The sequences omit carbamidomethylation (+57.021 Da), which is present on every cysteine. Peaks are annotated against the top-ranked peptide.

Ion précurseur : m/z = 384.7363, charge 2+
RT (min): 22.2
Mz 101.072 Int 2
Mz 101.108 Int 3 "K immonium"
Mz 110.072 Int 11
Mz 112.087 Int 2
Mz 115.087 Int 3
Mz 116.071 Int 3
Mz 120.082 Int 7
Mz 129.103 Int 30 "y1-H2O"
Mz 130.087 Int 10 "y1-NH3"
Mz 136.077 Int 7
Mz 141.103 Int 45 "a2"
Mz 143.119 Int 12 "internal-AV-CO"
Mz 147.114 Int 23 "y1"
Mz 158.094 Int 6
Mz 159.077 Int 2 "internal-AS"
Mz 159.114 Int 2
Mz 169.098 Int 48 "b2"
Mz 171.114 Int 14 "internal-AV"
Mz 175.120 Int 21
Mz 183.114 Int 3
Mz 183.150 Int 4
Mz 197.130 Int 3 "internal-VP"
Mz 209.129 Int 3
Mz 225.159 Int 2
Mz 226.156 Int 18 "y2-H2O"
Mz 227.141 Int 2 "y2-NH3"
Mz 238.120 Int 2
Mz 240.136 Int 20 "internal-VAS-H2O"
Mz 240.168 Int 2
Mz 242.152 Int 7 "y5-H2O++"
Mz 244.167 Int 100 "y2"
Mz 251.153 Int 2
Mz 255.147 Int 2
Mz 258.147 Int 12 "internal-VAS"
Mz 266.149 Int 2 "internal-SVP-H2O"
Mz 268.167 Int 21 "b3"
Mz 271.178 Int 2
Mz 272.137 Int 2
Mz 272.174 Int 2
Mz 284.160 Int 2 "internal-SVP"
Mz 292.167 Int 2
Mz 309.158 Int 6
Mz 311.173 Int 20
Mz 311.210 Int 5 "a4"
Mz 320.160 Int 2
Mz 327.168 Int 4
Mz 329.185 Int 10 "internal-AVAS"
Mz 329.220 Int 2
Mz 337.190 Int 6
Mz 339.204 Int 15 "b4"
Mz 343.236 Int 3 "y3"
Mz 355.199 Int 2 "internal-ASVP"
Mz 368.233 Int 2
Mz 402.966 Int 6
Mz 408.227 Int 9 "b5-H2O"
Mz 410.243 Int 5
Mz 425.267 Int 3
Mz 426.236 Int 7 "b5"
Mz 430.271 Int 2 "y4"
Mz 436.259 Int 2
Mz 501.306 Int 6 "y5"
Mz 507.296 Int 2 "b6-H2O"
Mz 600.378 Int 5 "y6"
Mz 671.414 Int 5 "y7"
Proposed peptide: PAVASVPK (firm, 99%)
PTMs: none; Formula: C35H61N9O10; Calculated mass: 767.4541 Da; Share of listed intensity explained: 74%; Bonds covered: 7 of 7; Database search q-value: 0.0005; Protein match: Ubiquitin carboxyl-terminal hydrolase 8 (USP8, P40818); Position in protein: 2-9; Protein's organism: Homo sapiens

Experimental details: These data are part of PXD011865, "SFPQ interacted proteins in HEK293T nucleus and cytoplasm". Organism(s): Homo sapiens. Nuclear and cytoplasmic fractionation of HEK293T cells with a commercial kit; anti-SFPQ immunoprecipitation with protein G magnetic beads, elution by boiling in SDS buffer; LC-MS/MS on LTQ Orbitrap Elite. Sample conditions: strain: HEK293T; material: cytoplasmic fraction; extract: anti-SFPQ immunoprecipitation. The proteins underwent trypsin digestion. Instrument: LTQ Orbitrap Elite, HCD.